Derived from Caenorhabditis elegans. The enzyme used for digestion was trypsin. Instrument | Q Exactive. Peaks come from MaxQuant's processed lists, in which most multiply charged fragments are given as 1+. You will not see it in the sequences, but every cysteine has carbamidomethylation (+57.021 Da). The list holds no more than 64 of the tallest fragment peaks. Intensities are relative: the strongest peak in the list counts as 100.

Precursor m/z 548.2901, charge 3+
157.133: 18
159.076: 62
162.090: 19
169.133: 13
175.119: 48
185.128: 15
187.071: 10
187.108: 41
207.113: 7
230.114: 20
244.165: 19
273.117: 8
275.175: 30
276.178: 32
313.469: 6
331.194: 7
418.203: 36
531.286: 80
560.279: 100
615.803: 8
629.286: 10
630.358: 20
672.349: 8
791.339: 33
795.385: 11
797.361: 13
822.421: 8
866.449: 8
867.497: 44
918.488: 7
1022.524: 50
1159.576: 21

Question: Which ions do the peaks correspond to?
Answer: [(175.119, "y1"), (418.203, "y3"), (531.286, "y4"), (630.358, "y5"), (1022.524, "y9"), (1159.576, "y10"), (615.803, "y11^2"), (672.349, "y12^2"), (187.071, "b2"), (866.449, "b9"), (273.117, "y2-NH3"), (159.076, "a2"), (157.133, "int(AI-CO)"), (185.128, "int(AI)")]

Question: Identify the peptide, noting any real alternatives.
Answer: DAIIAHGTSFVLQDR
Match probability: 0.99